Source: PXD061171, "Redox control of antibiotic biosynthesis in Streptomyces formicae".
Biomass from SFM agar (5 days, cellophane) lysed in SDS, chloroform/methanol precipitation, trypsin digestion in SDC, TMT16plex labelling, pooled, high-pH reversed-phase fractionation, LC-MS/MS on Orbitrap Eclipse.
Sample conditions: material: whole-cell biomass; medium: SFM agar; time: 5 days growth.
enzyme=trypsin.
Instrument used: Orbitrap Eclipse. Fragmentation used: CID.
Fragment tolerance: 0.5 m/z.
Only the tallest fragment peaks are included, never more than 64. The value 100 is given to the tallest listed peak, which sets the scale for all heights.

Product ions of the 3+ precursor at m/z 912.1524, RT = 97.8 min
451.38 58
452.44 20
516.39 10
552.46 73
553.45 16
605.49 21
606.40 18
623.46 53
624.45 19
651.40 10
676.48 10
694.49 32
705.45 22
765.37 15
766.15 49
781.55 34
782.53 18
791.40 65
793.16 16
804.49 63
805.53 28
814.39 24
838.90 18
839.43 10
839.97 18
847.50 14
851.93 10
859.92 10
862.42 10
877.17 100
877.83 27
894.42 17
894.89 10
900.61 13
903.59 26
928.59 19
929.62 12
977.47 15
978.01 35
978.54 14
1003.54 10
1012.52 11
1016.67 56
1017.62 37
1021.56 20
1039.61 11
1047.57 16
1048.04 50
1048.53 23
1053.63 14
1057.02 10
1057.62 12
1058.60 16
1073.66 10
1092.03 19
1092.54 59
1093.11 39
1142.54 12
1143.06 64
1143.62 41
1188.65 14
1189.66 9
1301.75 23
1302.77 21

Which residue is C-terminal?
Lysine, i.e. K.

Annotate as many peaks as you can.
y1 = 451.38, y1 13C = 452.44, y2 = 552.46, y2 13C = 553.45, y3-H2O = 605.49, y3 = 623.46, y3 13C = 624.45, b10++ = 651.40, y4-H2O = 676.48, y4 = 694.49, b4 = 705.45, b12++ = 766.15, y5 = 781.55, y5 13C = 782.53, b5 = 804.49, b5 13C = 805.53, b13++ = 839.43, y13++ = 859.92, b6 = 903.59, y6 = 928.59, y6 13C = 929.62, b15++ = 977.47, b7 = 1016.67, b7 13C = 1017.62, y7-H2O = 1039.61, b17-H2O++ = 1047.57, y7 = 1057.62, b8 = 1073.66, b18++ = 1092.54, b19++ = 1143.06, b9 = 1188.65, b9 13C = 1189.66, b10 = 1301.75, b10 13C = 1302.77

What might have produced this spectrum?
* [TMTpro]-DADVVVLGDINDFEFSAATK[TMTpro]: 0.99

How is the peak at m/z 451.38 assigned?
For m/z 451.38, the assignment is y1: the last residue (K), charge 1+.

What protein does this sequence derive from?
Putative large secreted protein (KY5_1825, A0A291Q5T2), residues 521 to 540.

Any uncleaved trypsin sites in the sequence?
None present.

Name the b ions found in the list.
b4, b5, b6, b7, b8, b9, b10, b12, b13, b15, b18 and b19.